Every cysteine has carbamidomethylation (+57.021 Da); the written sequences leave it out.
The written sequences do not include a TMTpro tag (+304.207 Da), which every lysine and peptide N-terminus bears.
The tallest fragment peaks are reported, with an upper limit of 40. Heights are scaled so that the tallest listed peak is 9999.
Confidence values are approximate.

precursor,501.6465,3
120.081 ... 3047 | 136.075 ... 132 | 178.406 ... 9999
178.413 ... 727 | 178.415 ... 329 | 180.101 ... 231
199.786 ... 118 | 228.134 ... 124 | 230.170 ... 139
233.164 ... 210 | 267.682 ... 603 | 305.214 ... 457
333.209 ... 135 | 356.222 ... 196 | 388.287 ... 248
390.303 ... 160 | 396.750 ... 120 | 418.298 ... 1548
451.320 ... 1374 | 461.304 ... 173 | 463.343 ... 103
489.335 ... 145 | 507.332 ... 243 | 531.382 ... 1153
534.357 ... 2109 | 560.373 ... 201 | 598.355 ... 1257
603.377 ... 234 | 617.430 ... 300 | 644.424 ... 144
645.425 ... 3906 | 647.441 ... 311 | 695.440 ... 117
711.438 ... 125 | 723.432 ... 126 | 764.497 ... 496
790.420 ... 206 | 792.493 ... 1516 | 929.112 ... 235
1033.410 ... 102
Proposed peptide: LLNFLM(ox)K
Confidence in the match: 99%
Modifications: oxidation on M6
Formula: C58[13C]14H121N11[15N]4O16S
Theoretical neutral mass: 1501.9188 Da
Precursor error: -0.7 ppm
Explained intensity: 55%
Cleavages seen: 6 of 6
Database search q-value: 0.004
Protein: DNA-dependent protein kinase catalytic subunit (PRKDC, P78527)
Observed mass: 1501.918 Da
Order taken from the database: none
Annotated peaks: 120.081: imm F, 228.134: internal LN, 305.214: whole tag, 356.222: y3 2+, 390.303: a1, 418.298: b1, 451.320: y1, 531.382: b2, 534.357: y2-CH4SO, 598.355: y2, 617.430: a3, 645.425: b3, 647.441: y3-CH4SO, 711.438: y3, 764.497: a4, 792.493: b4

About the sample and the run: The sample material stems from Homo sapiens. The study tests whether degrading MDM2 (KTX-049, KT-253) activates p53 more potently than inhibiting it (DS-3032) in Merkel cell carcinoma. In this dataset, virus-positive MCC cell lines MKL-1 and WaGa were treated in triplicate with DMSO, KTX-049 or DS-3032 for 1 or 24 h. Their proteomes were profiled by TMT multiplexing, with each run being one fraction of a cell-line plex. Protein digestion was performed with trypsin. Instrument = Orbitrap Fusion Lumos; fragmentation = HCD.